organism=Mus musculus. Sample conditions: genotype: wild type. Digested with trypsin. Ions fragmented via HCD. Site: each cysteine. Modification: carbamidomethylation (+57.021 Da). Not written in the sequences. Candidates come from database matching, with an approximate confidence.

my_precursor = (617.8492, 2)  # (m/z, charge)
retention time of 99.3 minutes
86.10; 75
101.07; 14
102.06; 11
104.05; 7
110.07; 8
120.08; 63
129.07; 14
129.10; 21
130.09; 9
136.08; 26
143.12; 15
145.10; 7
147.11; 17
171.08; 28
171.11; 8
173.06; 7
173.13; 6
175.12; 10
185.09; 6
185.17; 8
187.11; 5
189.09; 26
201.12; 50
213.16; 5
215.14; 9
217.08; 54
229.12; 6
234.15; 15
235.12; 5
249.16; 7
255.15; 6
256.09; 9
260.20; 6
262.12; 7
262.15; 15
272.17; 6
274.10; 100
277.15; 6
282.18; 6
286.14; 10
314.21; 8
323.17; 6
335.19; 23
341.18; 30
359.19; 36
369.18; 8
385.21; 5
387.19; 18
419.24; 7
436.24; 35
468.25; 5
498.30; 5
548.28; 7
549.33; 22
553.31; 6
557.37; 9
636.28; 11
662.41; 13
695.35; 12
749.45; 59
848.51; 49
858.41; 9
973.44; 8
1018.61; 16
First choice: TDGLVSLLTTSK, 99%
Elemental formula: C53H95N13O20
Calculated monoisotopic mass: 1233.6816 Da
Matched intensity: 67%
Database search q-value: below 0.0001
Species: Mus musculus
Precursor neutral mass: 1233.684 Da
Order not fixed by the main ion series: T1-D2
Annotation:
ion	m/z
Imm-L/I	86.10
y1-H2O	129.10
y1-NH3	130.09
int. GL-CO	143.12
y1	147.11
int. GL	171.11
int. DG	173.06
int. SL-CO	173.13
int. LV-CO	185.17
int. VS	187.11
a2	189.09
int. SL	201.12
int. LV	213.16
int. LT	215.14
b2	217.08
y2	234.15
b3-H2O	256.09
b3	274.10
int. DGL	286.14
int. SLL	314.21
y3	335.19
a4	359.19
b4-H2O	369.18
int. DGLV	385.21
b4	387.19
y4	436.24
b5-H2O	468.25
y5	549.33
y6	662.41
y7	749.45
y8	848.51
y10	1018.61
Probable second peptide in the scan: FNDYFEFPR, 2+, precursor 617.78. Ions: y1 175.12, b2 262.12, y2 272.17, y3 419.24, y4 548.28, y5 695.35, y6 858.41